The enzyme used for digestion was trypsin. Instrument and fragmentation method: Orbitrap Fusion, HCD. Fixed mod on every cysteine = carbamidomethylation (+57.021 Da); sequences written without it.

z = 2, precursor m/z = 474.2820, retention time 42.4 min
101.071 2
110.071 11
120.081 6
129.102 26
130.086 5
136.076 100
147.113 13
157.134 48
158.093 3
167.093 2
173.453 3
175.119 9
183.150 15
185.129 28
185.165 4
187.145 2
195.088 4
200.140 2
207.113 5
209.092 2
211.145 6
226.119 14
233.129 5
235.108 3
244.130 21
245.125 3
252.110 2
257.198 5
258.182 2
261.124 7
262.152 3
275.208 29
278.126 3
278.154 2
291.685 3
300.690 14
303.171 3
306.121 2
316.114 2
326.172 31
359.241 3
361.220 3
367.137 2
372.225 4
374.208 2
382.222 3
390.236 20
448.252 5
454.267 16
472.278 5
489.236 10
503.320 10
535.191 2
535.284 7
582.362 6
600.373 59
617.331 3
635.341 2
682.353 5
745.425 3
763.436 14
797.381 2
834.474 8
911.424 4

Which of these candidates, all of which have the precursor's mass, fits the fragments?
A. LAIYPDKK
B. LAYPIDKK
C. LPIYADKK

Final answer: B, LAYPIDKK.

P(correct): 0.99
Annotated peaks: 129.102: y1-H2O; 130.086: y1-NH3; 136.076: immonium Y; 147.113: y1; 157.134: a2; 183.150: PI-CO internal; 185.129: b2; 207.113: AY-CO internal; 211.145: PI internal; 233.129: YP-CO internal; 235.108: AY internal; 244.130: DK internal; 257.198: y2-H2O; 258.182: y2-NH3; 261.124: YP internal; 275.208: y2; 291.685: y5-H2O^2+; 300.690: y5^2+; 326.172: PID internal; 372.225: y3-H2O; 374.208: YPI internal; 382.222: y6^2+; 390.236: y3; 454.267: PIDK internal; 489.236: YPID internal; 503.320: y4; 582.362: y5-H2O; 600.373: y5; 745.425: y6-H2O; 763.436: y6; 834.474: y7
Further peaks fit a co-eluting peptide: ALQGHNDFSSVSR (3+, m/z 473.23): 175.119: y1; 262.152: y2; 361.220: y3; 448.252: y4; 535.284: y5; 682.353: y6; 797.381: y7; 911.424: y8